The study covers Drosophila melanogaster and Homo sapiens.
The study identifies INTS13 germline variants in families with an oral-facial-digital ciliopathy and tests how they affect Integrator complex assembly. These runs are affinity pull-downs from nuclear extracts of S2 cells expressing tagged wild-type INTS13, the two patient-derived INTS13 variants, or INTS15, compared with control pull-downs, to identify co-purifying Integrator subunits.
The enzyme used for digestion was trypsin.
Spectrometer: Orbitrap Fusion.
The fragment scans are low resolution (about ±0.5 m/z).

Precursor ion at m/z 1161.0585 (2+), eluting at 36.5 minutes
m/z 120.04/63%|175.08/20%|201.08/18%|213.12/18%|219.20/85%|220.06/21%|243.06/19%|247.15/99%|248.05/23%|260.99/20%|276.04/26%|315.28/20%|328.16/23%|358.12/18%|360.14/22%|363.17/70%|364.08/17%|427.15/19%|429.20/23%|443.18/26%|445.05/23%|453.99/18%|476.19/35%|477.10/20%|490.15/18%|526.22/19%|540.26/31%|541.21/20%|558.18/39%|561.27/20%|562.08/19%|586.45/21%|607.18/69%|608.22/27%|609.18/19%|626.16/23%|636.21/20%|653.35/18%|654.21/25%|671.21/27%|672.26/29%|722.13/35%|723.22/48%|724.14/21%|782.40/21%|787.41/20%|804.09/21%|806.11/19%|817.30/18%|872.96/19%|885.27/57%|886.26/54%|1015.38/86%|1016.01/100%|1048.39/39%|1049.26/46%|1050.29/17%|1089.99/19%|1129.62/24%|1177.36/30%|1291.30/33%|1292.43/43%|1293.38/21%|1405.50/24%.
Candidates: {"FVLSNQDLIDQYYDMLSTR": 0.99}
Chemical formula: C103H157N25O34S
Mass error: -0.9 ppm
Intensity explained: 33%
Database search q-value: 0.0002
Residues whose order the peaks leave open: F1-V2, S4-N5, D7-I9, D10-Q11
Peak identities: 175.08 y1; 247.15 b2; 276.04 y2; 360.14 b3; 363.17 y3; 364.08 y3 iso1; 429.20 b4-H2O; 476.19 y4; 561.27 b5; 607.18 y5; 608.22 y5 iso1; 671.21 b6-H2O; 672.26 b6-NH3; 722.13 y6; 817.30 y13^2; 885.27 y7; 1048.39 y8; 1291.30 y10